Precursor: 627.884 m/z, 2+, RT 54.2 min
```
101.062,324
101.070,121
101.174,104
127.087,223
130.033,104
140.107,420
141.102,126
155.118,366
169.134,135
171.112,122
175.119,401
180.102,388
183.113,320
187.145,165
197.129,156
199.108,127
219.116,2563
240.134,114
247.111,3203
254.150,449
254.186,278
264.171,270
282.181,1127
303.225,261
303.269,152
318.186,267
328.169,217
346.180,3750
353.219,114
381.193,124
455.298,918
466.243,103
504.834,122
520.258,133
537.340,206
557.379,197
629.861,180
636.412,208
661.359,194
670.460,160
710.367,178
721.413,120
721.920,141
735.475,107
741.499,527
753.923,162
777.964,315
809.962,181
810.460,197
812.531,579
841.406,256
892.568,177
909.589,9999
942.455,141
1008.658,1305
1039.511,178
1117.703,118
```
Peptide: M(ox)VVPAALK(prop)VVR
Estimated probability: 85%
Close rivals: n/a
Explained intensity: 80%; Cleavages seen: 7 of 10; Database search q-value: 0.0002; Measured neutral mass: 1253.753 Da; Order not shown by the fragments: M1-V2, K8-V10
Assigned peaks:
909.589 y8
346.180 b3
247.111 b2
219.116 a2
1008.658 y9
282.181 b3-CH4SO
455.298 y8(2+)
812.531 y7
741.499 y6
175.119 y1
183.113 b2-CH4SO
318.186 a3
328.169 b3-H2O
636.412 int(PAALK(prop)V)
537.340 int(PAALK(prop))
557.379 y4
892.568 y8-NH3
670.460 y5
197.129 int(VP)
169.134 int(VP-CO)
504.834 y9(2+)
240.134 int(PAA)
353.219 int(PAAL)

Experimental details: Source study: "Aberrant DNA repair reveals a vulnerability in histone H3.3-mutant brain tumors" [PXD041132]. Species sampled: Homo sapiens. Recorded for this sample: strain: U2OS; material: cells (histone gel bands from total extract). The digest was prepared with trypsin. MS/MS on Q Exactive HF, fragmentation by HCD.